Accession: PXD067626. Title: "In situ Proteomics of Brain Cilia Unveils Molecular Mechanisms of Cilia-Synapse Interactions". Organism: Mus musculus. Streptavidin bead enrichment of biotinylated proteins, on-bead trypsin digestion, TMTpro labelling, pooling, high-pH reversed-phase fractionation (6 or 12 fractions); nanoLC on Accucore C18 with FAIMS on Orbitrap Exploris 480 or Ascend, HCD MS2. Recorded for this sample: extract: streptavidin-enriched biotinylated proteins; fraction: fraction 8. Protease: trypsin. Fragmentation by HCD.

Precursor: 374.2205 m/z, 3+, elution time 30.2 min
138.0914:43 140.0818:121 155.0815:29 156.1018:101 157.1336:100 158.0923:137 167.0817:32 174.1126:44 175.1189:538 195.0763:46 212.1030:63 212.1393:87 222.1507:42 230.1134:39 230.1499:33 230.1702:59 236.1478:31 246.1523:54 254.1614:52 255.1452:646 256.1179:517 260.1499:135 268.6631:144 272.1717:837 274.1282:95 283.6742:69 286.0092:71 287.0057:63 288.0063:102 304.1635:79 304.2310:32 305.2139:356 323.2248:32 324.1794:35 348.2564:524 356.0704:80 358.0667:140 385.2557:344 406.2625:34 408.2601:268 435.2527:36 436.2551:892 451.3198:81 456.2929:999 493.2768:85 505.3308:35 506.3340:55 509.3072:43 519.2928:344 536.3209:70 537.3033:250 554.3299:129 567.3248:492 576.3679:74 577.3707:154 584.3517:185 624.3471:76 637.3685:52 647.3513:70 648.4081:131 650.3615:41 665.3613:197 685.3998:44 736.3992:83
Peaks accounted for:
158.0923,y1-NH3
175.1189,y1
212.1030,TQ-H2O internal
230.1134,TQ internal
254.1614,y2-H2O
255.1452,y2-NH3
272.1717,y2
305.2139,cleaved tag
385.2557,y3
408.2601,a1
436.2551,b1
456.2929,y4
509.3072,a2
519.2928,b2-H2O
537.3033,b2
567.3248,y5-NH3
584.3517,y5
637.3685,a3
647.3513,b3-H2O
665.3613,b3
685.3998,y6
736.3992,b4
Possible identities: {"(+304.21)-MTQALPR": 0.99}
Modified residues: a TMTpro tag on the N-terminus | Molecular formula: C42[13C]7H86N12[15N]2O13S | Theoretical neutral mass: 1119.6395 Da | Error: +0.1 ppm | Intensity explained: 64% | Measured neutral mass: 1119.640 Da